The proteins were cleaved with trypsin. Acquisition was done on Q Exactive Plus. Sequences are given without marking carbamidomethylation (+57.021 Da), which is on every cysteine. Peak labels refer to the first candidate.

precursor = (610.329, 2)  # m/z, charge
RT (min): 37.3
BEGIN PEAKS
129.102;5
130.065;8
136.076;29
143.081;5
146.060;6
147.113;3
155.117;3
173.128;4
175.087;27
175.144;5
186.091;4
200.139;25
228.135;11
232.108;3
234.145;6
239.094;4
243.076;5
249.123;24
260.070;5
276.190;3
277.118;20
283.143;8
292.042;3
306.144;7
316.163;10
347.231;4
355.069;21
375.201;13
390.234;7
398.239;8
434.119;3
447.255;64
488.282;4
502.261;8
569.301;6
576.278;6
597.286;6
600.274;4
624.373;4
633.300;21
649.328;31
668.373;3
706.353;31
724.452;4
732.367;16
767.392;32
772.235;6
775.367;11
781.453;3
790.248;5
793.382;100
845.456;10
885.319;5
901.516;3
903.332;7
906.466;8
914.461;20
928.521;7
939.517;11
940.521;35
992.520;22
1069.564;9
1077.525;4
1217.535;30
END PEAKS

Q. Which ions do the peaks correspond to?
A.
| m/z | ion |
|---|---|
| 129.102 | y1-H2O |
| 147.113 | y1 |
| 200.139 | a2 |
| 228.135 | b2 |
| 375.201 | b3 |
| 488.282 | b4 |
| 569.301 | y7-CH4SO |
| 576.278 | y6 |
| 633.300 | y7 |
| 668.373 | y8-CH4SO |
| 732.367 | y8 |
| 781.453 | y9-CH4SO |
| 845.456 | y9 |
| 928.521 | y10-CH4SO |
| 992.520 | y10 |

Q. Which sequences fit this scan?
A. NIFLVGPM[Oxidation]GAGK (99%)

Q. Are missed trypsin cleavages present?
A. None were missed.

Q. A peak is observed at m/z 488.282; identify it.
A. It is b4 at m/z 488.282: the first 4 residues (NIFL), charge 1+.

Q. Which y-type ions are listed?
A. y1, y6, y7, y8, y9 and y10.